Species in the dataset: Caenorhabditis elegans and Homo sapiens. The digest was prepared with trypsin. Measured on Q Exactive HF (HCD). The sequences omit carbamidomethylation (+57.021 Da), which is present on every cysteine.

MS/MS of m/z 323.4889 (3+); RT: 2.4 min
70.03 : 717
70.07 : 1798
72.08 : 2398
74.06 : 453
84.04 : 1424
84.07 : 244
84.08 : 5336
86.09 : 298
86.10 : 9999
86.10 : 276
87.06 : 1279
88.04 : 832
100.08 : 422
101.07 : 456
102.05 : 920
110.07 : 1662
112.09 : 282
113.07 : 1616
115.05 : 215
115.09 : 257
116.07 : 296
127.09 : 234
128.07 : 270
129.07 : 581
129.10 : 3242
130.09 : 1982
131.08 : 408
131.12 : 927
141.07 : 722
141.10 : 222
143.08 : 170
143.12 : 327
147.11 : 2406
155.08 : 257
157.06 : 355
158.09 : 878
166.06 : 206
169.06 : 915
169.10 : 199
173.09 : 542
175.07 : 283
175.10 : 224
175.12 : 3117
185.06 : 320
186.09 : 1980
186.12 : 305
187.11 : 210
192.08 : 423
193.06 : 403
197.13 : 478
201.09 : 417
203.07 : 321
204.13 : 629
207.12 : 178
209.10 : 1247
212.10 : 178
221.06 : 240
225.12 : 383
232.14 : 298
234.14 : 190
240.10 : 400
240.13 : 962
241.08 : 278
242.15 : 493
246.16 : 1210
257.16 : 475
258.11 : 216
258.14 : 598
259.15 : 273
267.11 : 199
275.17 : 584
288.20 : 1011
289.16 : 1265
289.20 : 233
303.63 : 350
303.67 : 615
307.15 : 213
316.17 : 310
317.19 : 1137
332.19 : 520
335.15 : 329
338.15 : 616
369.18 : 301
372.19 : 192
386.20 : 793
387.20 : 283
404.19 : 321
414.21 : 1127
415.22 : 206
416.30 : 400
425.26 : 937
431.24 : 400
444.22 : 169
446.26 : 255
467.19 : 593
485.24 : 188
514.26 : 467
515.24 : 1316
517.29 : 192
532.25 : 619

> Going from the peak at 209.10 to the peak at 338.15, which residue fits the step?
Gap 129.05: glutamate (E), residue mass 129.04.

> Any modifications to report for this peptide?
No modifications to list.

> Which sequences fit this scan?
AHEEANAAR
Reliability: very strong

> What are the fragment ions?
175.12  y1
110.07  imm. H
84.04  imm. E-H2O
87.06  imm. N
209.10  b2
246.16  y2
317.19  y3
414.21  y4-NH3
102.05  imm. E
158.09  y1-NH3
338.15  b3
467.19  b4
431.24  y4
112.09  imm. R-NH3
485.24  y5-NH3